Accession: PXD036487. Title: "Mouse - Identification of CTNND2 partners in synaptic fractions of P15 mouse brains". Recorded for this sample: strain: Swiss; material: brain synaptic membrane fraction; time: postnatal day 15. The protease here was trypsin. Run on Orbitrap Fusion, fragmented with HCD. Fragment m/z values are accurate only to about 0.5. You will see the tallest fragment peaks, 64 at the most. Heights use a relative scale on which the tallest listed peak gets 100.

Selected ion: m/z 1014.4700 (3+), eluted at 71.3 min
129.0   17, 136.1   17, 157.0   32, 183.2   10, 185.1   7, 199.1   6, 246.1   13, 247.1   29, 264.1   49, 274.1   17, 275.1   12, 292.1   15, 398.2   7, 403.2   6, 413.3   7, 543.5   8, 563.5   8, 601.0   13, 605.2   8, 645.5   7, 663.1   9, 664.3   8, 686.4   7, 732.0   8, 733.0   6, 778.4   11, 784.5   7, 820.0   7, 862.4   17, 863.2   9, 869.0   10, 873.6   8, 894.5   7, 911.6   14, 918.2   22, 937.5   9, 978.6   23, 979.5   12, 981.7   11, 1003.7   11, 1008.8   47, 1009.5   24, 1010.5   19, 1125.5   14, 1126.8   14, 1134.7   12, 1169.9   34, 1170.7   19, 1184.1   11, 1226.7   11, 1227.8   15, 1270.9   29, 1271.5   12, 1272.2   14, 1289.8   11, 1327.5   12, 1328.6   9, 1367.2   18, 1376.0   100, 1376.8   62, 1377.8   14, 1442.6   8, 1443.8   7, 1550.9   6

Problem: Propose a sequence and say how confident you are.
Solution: QYPLSDYRQPQDFDYFTVDMEKGAK
Certainty: 0.99

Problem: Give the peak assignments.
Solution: y1-H2O (129.0), immonium Y (136.1), a2 (264.1), b2-H2O (274.1), b2 (292.1), y4 (403.2), y10^2+ (563.5), b6-H2O (686.4), y7 (778.4), b13^2+ (820.0), y9 (978.6), y9 iso1 (979.5), precursor-H2O^3+ (1008.8), y10 (1125.5), b9-NH3 (1134.7), y19^2+ (1169.9), y21^2+ (1270.9), y11-NH3 (1271.5), y22^2+ (1327.5), y23^2+ (1376.0), y13 (1550.9)

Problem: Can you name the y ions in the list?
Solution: y4, y7, y9, y10, y13, y19, y21, y22 and y23.

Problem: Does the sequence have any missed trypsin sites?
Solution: 2 (after R8 and K22).

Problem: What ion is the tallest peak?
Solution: m/z 1376.0 is due to y23^2+, that is, the last 23 residues (PLSDYRQPQDFDYFTVDMEKGAK), charge 2+.